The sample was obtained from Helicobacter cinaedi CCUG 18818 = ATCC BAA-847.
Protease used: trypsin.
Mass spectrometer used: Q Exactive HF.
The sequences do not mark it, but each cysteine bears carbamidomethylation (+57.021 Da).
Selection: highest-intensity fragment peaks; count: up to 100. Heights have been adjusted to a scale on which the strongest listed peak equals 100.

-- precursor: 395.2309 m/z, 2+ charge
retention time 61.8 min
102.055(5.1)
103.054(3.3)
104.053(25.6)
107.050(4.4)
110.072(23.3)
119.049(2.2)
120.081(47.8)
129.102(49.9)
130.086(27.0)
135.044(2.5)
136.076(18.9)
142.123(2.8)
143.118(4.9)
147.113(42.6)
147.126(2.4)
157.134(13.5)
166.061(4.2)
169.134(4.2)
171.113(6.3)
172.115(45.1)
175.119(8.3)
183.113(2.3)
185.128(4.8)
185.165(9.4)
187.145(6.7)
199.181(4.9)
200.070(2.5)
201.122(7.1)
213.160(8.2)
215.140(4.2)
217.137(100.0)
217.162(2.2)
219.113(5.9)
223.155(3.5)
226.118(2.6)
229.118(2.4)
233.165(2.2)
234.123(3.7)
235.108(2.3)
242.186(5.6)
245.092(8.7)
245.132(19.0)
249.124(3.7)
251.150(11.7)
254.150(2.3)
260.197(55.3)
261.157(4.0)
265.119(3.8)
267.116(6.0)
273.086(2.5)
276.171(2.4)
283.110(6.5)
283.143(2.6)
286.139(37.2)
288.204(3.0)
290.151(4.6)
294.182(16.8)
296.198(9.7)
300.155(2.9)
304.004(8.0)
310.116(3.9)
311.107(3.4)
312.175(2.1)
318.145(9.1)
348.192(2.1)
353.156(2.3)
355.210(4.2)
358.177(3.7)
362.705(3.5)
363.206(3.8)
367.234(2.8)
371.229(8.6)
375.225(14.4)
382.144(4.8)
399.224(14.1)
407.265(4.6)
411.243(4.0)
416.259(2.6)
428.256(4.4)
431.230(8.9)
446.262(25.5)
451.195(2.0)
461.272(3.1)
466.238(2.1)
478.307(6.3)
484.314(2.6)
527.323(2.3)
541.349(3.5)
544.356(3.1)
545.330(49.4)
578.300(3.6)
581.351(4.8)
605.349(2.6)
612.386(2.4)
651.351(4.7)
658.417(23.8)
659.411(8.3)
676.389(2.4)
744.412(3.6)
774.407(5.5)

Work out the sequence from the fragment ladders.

The uncharged mass of the precursor at m/z 395.2309 (2+) is 788.447 Da.

Starting from water plus a proton (19.018), the y series reads from the C-terminus:
y1 147.113: +128.095 = K
y2 260.197: +113.084 = L/I
y3 375.225: +115.028 = D
y4 446.262: +71.037 = A
y5 545.330: +99.068 = V
y6 658.417: +113.087 = L/I
Final y -> MH+: 131.04 = M

Peptide: MLVADLK | calculated mass: 788.447 Da. The masses do not tell L from I, so that choice is not read from the ladders.

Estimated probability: 99%
Labelled peaks: 217.137 (a2), 260.197 (y2), 129.102 (y1-18), 545.330 (y5), 147.113 (y1), 286.139 (internal VAD), 130.086 (y1-17), 104.053 (Imm-M), 446.262 (y4), 658.417 (y6), 245.132 (b2), 375.225 (y3), 399.224 (internal LVAD), 242.186 (y2-18), 300.155 (internal ADL), 527.323 (y5-18)